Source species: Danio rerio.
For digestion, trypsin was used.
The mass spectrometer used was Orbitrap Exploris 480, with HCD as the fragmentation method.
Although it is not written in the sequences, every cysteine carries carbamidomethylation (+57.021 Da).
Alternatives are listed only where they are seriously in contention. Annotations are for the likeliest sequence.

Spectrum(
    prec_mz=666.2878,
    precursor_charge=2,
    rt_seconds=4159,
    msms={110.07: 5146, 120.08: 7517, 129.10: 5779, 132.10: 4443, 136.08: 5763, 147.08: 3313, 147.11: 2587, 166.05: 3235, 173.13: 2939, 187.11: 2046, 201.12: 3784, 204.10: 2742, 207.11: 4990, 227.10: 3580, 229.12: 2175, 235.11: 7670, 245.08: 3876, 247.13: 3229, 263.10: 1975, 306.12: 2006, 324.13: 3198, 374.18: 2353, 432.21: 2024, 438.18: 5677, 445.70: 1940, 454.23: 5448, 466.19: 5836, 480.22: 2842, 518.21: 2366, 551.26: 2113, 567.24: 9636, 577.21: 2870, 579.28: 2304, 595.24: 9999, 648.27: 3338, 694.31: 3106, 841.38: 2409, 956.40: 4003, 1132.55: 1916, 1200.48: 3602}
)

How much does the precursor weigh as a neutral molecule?
Subtract 1.00728 from the m/z and multiply the result by 2: 1330.561 Da.

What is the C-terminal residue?
L/I = leucine or isoleucine.

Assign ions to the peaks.
120.08 = Imm-F, 136.08 = Imm-Y, 132.10 = y_1, 956.40 = b_8, 1200.48 = b_10, 247.13 = y_2, 694.31 = b_6, 841.38 = b_7, 579.28 = b_5, 229.12 = y_2-H2O

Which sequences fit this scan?
KYTGEDFDEDL (almost certain)